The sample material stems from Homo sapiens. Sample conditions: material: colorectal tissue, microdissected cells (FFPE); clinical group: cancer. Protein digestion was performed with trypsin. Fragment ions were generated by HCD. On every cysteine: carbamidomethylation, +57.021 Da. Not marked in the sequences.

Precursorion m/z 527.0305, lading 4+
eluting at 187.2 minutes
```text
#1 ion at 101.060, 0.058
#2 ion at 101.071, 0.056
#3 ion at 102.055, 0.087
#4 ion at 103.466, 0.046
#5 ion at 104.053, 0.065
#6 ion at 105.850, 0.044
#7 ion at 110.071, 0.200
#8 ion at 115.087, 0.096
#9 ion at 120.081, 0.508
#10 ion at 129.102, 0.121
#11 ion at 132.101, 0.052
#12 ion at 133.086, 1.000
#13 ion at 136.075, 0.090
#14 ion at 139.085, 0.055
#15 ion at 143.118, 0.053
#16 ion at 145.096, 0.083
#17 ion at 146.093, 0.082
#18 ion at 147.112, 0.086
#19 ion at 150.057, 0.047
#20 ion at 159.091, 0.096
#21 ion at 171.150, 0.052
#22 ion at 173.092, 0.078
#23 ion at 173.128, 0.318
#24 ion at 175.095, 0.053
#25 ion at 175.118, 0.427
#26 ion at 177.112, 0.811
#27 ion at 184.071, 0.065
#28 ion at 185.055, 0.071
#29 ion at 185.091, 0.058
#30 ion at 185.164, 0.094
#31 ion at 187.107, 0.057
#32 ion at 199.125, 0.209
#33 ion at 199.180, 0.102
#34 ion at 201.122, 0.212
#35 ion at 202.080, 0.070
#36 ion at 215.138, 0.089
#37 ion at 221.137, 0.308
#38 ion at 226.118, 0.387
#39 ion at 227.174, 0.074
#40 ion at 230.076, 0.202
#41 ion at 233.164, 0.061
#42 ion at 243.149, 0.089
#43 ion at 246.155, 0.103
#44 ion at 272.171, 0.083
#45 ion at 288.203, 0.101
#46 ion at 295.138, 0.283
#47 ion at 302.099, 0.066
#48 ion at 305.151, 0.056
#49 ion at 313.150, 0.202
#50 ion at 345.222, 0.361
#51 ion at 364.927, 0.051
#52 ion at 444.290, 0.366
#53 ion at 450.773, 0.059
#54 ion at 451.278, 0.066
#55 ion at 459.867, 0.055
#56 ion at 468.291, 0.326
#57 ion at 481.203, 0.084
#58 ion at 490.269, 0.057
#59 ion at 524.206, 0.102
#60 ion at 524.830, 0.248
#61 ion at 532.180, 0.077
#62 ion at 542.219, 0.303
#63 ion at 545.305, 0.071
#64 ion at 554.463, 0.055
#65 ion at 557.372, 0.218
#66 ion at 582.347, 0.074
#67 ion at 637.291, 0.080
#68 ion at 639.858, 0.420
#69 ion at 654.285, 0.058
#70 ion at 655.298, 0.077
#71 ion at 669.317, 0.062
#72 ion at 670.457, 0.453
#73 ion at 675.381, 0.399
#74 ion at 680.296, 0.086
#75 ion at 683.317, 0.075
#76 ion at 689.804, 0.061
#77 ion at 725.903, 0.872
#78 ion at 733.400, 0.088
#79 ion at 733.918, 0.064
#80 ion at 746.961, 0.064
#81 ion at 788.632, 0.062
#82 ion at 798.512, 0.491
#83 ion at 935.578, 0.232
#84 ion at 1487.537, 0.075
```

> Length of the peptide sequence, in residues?
Peptide length = 19 residues.

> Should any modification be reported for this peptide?
No, none to report.

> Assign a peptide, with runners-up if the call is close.
NDPQSITADDLHQLLVVAR - 99%

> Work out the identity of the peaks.
725.903  y13^2
798.512  y7
670.457  y6
175.118  y1
639.858  y11^2
675.381  y12^2
226.118  int. PQ
444.290  y4
345.222  y3
468.291  y8^2
173.128  int. SI-CO
542.219  b5
295.138  int. PQS-H2O
524.830  y9^2
935.578  y8
557.372  y5
201.122  int. SI
313.150  int. PQS
230.076  b2
110.071  imm H
246.155  y2
524.206  b5-H2O
199.180  int. LL-CO
215.138  int. IT
481.203  int. DDLH
145.096  int. TA-CO
637.291  b6-H2O
173.092  int. TA
655.298  b6
227.174  int. LL
582.347  y10^2
202.080  a2
302.099  int. ADD
654.285  b12^2
101.071  imm Q

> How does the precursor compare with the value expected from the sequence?
The deviation from the calculated m/z of 527.0301 is +0.8 ppm.

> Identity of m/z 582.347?
The ion y10^2 gives the peak at m/z 582.347; it corresponds to the last 10 residues (DLHQLLVVAR), charge 2+.